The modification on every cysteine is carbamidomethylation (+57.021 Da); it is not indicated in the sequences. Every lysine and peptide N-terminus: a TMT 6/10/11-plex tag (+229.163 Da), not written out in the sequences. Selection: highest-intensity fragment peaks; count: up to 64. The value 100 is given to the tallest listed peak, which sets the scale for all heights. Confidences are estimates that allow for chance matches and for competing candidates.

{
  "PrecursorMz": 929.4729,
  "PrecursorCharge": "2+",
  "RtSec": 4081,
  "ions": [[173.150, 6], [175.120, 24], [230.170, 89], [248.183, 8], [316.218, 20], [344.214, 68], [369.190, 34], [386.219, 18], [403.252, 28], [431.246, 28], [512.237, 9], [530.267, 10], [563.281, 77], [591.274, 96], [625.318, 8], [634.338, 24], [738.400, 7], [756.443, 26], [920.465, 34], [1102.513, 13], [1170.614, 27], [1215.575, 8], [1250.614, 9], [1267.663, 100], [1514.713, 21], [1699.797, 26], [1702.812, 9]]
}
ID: NSCPPTSELLGSPNR
Match probability: 99%
Formula: C74[13C]4H129N22[15N]O27S; Share of listed intensity explained: 93%; Backbone bonds with an ion: 9 of 14; From protein: Glutathione peroxidase (GPX3, A0ABI7YDU6); Location: 153-167; Precursor neutral mass: 1856.931 Da
Peak assignments: y1 (175.120); tag ion (230.170); a1 (316.218); b1 (344.214); y3-NH3 (369.190); y3 (386.219); a2 (403.252); b2 (431.246); internal-PPTSE (512.237); y5 (530.267); a3 (563.281); b3 (591.274); internal-PPTSEL (625.318); y12++ (634.338); y7 (756.443); precursor-H2O++ (920.465); b8 (1102.513); y11 (1170.614); b9 (1215.575); y12-NH3 (1250.614); y12 (1267.663); y14 (1514.713)

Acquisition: Species sampled: Felis catus. The study looks for serum protein biomarkers of feline primary cardiomyopathy with congestive heart failure. Serum from cats with cardiomyopathy and congestive heart failure, cats with asymptomatic cardiomyopathy and healthy cats was compared by TMT-based quantitative proteomics. Each run is a TMT sixplex pool of five samples plus a pooled internal standard. Experimental condition: material: serum. Enzyme: trypsin. MS/MS acquired on Q Exactive.